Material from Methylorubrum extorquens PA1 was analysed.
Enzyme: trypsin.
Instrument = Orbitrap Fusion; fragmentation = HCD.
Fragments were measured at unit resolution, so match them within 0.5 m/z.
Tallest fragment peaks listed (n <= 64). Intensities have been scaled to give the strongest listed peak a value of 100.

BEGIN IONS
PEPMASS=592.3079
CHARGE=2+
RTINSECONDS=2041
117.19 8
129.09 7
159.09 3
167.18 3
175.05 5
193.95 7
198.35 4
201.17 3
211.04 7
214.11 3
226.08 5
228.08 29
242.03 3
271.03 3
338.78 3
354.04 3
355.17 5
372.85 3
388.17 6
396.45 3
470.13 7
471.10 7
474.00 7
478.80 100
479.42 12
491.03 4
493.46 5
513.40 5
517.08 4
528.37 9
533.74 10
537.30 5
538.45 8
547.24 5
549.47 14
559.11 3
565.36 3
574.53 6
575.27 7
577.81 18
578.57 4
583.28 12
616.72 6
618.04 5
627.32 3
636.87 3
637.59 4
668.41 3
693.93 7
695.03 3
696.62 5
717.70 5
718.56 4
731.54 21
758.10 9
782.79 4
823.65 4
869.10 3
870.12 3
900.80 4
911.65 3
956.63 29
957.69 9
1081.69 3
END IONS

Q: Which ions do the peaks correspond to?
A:
- 478.80: y8 2+
- 956.63: y8
- 228.08: b2
- 731.54: y6
- 583.28: parent-H2O 2+
- 957.69: y8 isotope

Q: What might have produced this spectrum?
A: VQPQDIDNVR, probability 0.95

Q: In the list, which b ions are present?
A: b2.

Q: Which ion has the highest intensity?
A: Assignment for m/z 478.80: y8 2+, i.e. the last 8 residues (PQDIDNVR), charge 2+.